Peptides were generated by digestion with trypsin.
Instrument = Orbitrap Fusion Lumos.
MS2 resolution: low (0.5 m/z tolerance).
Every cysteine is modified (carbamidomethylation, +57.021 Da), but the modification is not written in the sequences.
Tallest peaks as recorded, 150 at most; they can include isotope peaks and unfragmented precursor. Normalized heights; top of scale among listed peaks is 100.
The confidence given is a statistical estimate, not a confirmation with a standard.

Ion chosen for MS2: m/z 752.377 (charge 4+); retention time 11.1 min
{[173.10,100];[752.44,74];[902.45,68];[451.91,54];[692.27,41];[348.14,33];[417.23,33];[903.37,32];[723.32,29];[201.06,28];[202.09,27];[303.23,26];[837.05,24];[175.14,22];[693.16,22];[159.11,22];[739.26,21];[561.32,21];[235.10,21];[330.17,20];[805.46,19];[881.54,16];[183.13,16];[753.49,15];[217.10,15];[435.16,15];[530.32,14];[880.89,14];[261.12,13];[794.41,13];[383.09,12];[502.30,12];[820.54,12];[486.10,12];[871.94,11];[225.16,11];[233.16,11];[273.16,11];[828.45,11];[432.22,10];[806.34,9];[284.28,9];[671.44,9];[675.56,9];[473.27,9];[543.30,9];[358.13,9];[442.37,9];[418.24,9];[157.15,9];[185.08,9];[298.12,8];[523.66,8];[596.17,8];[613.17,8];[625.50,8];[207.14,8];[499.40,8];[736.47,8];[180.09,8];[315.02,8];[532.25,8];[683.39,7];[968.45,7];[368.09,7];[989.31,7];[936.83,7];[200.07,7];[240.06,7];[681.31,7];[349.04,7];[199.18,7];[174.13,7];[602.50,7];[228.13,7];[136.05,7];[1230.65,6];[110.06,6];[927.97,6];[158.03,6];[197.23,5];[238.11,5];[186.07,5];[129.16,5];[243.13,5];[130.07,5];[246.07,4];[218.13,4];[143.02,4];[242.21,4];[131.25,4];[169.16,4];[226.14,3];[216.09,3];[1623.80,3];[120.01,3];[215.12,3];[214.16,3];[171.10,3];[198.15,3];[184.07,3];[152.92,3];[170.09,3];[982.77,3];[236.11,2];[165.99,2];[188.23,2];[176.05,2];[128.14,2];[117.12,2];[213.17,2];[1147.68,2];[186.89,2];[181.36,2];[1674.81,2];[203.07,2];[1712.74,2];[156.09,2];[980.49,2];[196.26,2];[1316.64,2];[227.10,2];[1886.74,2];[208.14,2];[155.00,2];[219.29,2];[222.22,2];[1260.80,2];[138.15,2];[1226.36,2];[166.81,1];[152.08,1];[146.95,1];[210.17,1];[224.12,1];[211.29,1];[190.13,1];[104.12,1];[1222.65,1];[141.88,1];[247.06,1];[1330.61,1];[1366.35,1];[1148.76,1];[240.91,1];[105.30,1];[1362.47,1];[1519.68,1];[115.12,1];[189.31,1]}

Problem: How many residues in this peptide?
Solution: It contains 29 residues.

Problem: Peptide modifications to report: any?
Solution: Yes. Present: oxidation on M3.

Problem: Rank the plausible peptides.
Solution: SLM[+15.9949]SISNAGSGLLSHSSTLTGSPIMEEKR
How sure: confident, 99%
Next best: nothing close

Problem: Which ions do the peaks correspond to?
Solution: 110.06 -> Imm-H; 157.15 -> y1-H2O; 173.10 -> a2; 175.14 -> y1; 183.13 -> b2-H2O; 201.06 -> b2; 217.10 -> y3++; 303.23 -> y2; 330.17 -> b3-H2O; 348.14 -> b3; 417.23 -> b4-H2O; 418.24 -> b4-H2O isotope; 432.22 -> y3; 435.16 -> b4; 451.91 -> y7++; 530.32 -> b5-H2O; 543.30 -> y4-H2O; 561.32 -> y4; 681.31 -> y12++; 692.27 -> y5; 693.16 -> y5 isotope; 736.47 -> b15++; 805.46 -> y6; 806.34 -> y6 isotope; 820.54 -> y24+++ or b8; 837.05 -> y15++; 880.89 -> y16++; 902.45 -> y7; 903.37 -> y7 isotope; 927.97 -> y17-H2O++

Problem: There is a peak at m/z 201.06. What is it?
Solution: The m/z 201.06 peak is b2, meaning the first 2 residues (SL), charge 1+.